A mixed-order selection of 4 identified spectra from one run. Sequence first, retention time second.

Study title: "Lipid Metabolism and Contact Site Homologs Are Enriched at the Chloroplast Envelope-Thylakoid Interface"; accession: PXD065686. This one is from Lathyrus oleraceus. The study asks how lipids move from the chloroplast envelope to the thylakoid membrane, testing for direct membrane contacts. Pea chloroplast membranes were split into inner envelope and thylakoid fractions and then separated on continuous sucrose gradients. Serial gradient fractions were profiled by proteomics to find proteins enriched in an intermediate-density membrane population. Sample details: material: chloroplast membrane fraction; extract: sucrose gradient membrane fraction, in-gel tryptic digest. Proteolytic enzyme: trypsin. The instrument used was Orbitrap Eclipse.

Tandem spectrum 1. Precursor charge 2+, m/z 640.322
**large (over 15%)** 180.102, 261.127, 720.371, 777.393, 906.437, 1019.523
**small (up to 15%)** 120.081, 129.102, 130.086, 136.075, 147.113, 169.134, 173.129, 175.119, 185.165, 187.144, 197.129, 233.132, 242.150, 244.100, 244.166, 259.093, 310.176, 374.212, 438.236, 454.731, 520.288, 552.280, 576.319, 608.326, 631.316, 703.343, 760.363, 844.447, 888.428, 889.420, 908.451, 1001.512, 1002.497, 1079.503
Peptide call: LM(+15.99)IQ(+0.98)GPANQYK
Posterior probability: 99%
Matched peaks: y9 1019.523, y7 777.393, b2 261.127, y8 906.437, y6 720.371, precursor-CH4SO²⁺ 608.326, b3 374.212, b2-CH4SO 197.129, y1-H2O 129.102, y1 147.113, a2 233.132, y4 552.280, y7-NH3 760.363, y2 310.176, precursor-H2O²⁺ 631.316, immonium Y 136.075, y3 438.236, y1-NH3 130.086, y6-NH3 703.343, y9-NH3 1002.497
Retention time: 41.7 min

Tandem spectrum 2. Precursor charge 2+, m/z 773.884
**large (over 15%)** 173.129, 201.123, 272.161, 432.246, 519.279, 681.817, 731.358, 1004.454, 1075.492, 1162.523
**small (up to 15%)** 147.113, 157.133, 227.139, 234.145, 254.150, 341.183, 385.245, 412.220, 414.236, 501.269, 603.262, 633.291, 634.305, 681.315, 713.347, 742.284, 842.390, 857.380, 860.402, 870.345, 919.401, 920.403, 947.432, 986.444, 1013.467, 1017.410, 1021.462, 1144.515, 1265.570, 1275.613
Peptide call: SLALSAGSEPN(+0.98)SPTSK
Posterior probability: 99%
Matched peaks: y7 731.358, b3 272.161, y5 519.279, y4 432.246, y10 1004.454, y12 1162.523, a2 173.129, b2 201.123, y11 1075.492, y9 947.432, y7-H2O 713.347, y6 634.305, b3-H2O 254.150, y8-H2O 842.390, y8 860.402, y2 234.145, b4 385.245, y13 1275.613, y12-H2O 1144.515, y5-H2O 501.269, y10-H2O 986.444, y1 147.113, y4-H2O 414.236
Retention time: 40.3 min

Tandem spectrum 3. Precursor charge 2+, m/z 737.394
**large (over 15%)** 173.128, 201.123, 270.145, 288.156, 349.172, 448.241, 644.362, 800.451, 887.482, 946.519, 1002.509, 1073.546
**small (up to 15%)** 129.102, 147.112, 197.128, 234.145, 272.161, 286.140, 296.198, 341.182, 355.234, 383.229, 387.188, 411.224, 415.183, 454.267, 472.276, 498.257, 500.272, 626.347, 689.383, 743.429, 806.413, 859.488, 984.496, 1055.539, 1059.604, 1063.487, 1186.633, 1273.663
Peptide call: SLSLADSGVPVVDSK
Posterior probability: 99%
Matched peaks: y6 644.362, a2 173.128, y11 1073.546, y10 1002.509, y9 887.482, b3-H2O 270.145, b2 201.123, b3 288.156, y8 800.451, y4 448.241, y3 349.172, int(PVVD) 411.224, y2 234.145, b4-H2O 383.229, y13 1273.663, int(SLAD) 387.188, y12 1186.633, y7 743.429, y6-H2O 626.347, int(SGVP) 341.182, int(VPV) 296.198, b5-H2O 454.267, b5 472.276, int(SLA) 272.161, int(VP) 197.128, y11-H2O 1055.539, int(PVVDS) 498.257, y10-H2O 984.496, y1-H2O 129.102, y1 147.112
Retention time: 69.5 min

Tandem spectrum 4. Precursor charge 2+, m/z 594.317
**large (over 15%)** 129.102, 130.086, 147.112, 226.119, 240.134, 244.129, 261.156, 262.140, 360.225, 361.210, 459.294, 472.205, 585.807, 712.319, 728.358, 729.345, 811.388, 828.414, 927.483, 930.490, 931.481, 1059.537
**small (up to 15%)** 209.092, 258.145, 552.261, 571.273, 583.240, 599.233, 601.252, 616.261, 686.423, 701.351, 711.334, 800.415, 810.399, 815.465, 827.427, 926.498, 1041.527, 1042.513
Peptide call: KQ(+0.98)DENIVVNK
Posterior probability: 98%
Matched peaks: y1-H2O 129.102, y2 261.156, precursor-NH3²⁺ 585.807, b7 828.414, b6 729.345, y3 360.225, y9 1059.537, b8 927.483, y1 147.112, y8 930.490, y2-NH3 244.129, y4 459.294, b2-H2O 240.134, y1-NH3 130.086, int(DENI) 472.205, b6-NH3 712.319, b7-NH3 811.388, b5-NH3 599.233, b5 616.261, a6 701.351, b9 1041.527, y9-NH3 1042.513, y7 815.465, a7 800.415, b6-H2O 711.334, b7-H2O 810.399, y6 686.423, b2 258.145
Retention time: 15.3 min